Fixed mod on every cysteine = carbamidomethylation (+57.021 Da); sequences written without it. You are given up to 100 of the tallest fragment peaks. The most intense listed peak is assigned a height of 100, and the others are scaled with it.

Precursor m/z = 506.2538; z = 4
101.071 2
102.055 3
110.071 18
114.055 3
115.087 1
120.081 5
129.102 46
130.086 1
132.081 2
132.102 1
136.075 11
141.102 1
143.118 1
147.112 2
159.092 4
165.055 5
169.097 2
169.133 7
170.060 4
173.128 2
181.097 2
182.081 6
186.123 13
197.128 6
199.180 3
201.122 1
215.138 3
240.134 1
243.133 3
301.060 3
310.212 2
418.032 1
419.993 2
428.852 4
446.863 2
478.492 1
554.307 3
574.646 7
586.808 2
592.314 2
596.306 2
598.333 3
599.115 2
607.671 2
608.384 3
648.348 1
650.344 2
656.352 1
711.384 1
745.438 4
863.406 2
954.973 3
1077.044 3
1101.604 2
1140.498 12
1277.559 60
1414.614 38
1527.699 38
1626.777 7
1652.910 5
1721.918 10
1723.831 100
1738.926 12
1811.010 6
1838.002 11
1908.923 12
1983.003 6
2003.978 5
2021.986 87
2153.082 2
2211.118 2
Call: (ac)-AGKPVLHHFNARGRMEC
Confidence: 90%
Elemental formula: C86H136N30O23S2
Monoisotopic mass: 2020.9836 Da
Bonds covered: 7 of 16
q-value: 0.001
Neutral mass: 2020.986 Da
Fragment matches: 102.055 = immonium E | 110.071 = immonium H | 114.055 = b(1) | 120.081 = immonium F | 169.133 = int. PV-CO | 186.123 = int. GK | 197.128 = int. PV | 310.212 = int. PVL | 608.384 = b(6) | 745.438 = b(7) | 954.973 = y(16)++ | 1140.498 = y(9) | 1277.559 = y(10) | 1414.614 = y(11) | 1527.699 = y(12) | 1626.777 = y(13) | 1723.831 = y(14) | 1908.923 = y(16) | 2021.986 = prec

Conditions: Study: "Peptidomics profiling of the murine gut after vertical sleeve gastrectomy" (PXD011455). Biological source: Mus musculus. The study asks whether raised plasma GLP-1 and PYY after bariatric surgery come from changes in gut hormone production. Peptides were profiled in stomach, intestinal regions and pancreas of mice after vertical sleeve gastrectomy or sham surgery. Recorded for this sample: extract: 80% acetonitrile supernatant, HLB solid phase extraction, reduced and alkylated peptides. Sample preparation did not include digestion with a protease. Measured on Q Exactive.